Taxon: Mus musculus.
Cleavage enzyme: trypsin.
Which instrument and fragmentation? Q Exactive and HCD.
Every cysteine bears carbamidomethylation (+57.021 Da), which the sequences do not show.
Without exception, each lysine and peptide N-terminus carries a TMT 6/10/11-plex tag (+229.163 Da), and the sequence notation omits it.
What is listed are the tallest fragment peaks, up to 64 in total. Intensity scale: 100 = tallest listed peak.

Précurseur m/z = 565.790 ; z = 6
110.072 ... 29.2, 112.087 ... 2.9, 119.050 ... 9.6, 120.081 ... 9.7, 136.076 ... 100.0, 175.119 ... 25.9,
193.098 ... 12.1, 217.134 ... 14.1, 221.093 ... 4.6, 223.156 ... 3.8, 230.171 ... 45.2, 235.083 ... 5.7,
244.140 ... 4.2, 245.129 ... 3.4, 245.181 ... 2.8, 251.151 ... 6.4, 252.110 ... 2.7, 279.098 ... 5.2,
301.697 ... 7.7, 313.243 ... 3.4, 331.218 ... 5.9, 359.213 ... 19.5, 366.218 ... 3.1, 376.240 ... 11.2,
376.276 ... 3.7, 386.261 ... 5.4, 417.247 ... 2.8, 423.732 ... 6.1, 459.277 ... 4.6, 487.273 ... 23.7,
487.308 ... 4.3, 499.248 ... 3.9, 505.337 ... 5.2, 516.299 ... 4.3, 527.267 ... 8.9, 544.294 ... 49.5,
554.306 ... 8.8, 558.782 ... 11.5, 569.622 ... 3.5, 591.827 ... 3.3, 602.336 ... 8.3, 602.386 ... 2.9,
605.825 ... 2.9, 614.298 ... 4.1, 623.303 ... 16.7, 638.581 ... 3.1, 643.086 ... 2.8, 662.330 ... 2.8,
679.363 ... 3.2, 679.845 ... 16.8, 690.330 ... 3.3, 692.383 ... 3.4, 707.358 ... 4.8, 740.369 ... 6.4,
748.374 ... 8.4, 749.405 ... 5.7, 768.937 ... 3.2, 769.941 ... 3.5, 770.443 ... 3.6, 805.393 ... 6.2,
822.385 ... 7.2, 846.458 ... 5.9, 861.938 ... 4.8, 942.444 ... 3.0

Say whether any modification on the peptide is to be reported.
No, none.

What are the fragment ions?
imm(H): 110.072
imm(R-NH3): 112.087
imm(F): 120.081
imm(Y): 136.076
y1: 175.119
GY-CO internal: 193.098
PF-CO internal: 217.134
GY internal: 221.093
HL-CO internal: 223.156
cleaved tag: 230.171
PF internal: 245.129
HL internal: 251.151
NH internal: 252.110
YD internal: 279.098
a1: 331.218
b1: 359.213
y3: 417.247
a2: 459.277
b2: 487.273
KE internal: 487.308
y12+++: 499.248
FK internal: 505.337
a3: 516.299
b3-NH3: 527.267
b3: 544.294
y4: 554.306
y9++: 558.782
KED internal: 602.336
PFK internal: 602.386
y10-H2O++: 614.298
y10++: 623.303
a4: 679.363
y11++: 679.845
b4-NH3: 690.330
b4: 707.358
y6: 740.369
y12++: 748.374
FKED internal: 749.405
y13++: 805.393
b5: 822.385
PFKED internal: 846.458
y14++: 861.938

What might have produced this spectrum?
EQGYDPFKEDLNHLEGYRGEHLER
Reliability: 0.99
Alternatives: none found

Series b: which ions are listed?
b1, b2, b3, b4 and b5.

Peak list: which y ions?
y1, y3, y4, y6, y9, y10, y11, y12, y13 and y14.